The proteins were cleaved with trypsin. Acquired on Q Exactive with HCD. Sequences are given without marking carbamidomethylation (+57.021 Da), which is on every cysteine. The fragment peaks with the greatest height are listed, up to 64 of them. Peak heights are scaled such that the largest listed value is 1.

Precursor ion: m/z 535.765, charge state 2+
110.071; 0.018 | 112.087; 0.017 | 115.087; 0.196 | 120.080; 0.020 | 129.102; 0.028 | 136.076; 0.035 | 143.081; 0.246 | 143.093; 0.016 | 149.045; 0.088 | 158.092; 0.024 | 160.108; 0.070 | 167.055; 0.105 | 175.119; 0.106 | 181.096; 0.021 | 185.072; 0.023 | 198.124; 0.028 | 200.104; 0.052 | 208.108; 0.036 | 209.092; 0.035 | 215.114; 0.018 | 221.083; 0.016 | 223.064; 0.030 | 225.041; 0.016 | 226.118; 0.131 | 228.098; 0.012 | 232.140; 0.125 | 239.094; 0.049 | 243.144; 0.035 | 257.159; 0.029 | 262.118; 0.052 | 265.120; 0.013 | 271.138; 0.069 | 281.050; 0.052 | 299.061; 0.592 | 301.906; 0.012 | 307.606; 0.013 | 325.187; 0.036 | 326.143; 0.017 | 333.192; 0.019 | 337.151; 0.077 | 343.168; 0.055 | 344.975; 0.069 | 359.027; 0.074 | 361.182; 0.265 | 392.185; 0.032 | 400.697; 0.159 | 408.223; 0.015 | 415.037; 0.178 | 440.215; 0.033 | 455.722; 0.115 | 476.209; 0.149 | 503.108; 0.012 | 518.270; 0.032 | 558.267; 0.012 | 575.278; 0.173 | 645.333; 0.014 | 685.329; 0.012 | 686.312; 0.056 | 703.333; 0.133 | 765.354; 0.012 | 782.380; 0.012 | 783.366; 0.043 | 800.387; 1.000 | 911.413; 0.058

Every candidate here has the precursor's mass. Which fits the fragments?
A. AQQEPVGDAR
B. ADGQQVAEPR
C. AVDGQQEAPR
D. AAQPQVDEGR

(D)
The counts of b and y ions that match are 3 for A, 1 for B, 2 for C and 10 for D.

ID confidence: firm, 99%
Annotated peaks:
  175.119 y1
  232.140 y2
  361.182 y3
  476.209 y4
  575.278 y5
  703.333 y6
  800.387 y7
  400.697 y7^2
  143.081 b2
  271.138 b3
  158.092 y1-NH3
  215.114 y2-NH3
  343.168 y3-H2O
  685.329 y6-H2O
  686.312 y6-NH3
  782.380 y7-H2O
  783.366 y7-NH3
  392.185 y7-NH3^2
  911.413 y8-NH3
  455.722 y8-H2O^2
  115.087 a2
  243.144 a3
  198.124 int. QP-CO
  200.104 int. AQ
  226.118 int. QP
  325.187 int. PQV
  440.215 int. PQVD
  112.087 immonium R-NH3